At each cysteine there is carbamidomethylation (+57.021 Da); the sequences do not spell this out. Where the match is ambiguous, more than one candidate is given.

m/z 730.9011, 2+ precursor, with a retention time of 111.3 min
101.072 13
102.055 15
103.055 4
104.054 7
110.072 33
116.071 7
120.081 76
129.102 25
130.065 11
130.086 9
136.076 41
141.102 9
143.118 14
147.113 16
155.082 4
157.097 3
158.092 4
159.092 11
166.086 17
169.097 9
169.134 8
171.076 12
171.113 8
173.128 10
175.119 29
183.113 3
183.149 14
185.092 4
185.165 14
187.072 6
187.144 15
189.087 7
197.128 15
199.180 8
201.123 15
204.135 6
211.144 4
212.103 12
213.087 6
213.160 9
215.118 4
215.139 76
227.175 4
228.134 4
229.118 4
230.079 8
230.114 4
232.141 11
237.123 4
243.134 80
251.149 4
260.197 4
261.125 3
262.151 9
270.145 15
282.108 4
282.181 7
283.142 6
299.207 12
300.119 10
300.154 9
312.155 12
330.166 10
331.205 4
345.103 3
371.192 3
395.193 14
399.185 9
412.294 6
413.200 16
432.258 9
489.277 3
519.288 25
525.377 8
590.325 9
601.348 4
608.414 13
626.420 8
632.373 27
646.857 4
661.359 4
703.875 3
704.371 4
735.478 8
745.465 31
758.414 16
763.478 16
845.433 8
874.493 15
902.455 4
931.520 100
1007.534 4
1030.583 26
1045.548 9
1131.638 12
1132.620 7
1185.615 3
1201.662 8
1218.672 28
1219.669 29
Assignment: IESTVGEILSTVGR - 0.99
Mods: none | Precursor error: -0.4 ppm | Matched intensity: 40% | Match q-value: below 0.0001 | Observed mass: 1459.788 Da | Order taken from the database: I1-E2, E7-I8
Fragment assignments:
imm(E): 102.055
y1-NH3: 158.092
y1: 175.119
a2: 215.139
y2: 232.141
b2: 243.134
internal GEI: 300.154
b3-H2O: 312.155
b3: 330.166
y3: 331.205
b4-H2O: 413.200
y4: 432.258
y5: 519.288
y6: 632.373
y8: 874.493
y9: 931.520
y10: 1030.583
y11: 1131.638
y12: 1218.672
y12 M+1: 1219.669

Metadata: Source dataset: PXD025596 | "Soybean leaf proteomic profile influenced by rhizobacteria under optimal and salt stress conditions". The sample was sourced from Glycine max. Experimental condition: material: leaf; setting: growth chamber, vermiculite; time: 28 days after planting. Digested with trypsin. Mass spectrometer used: Q Exactive HF.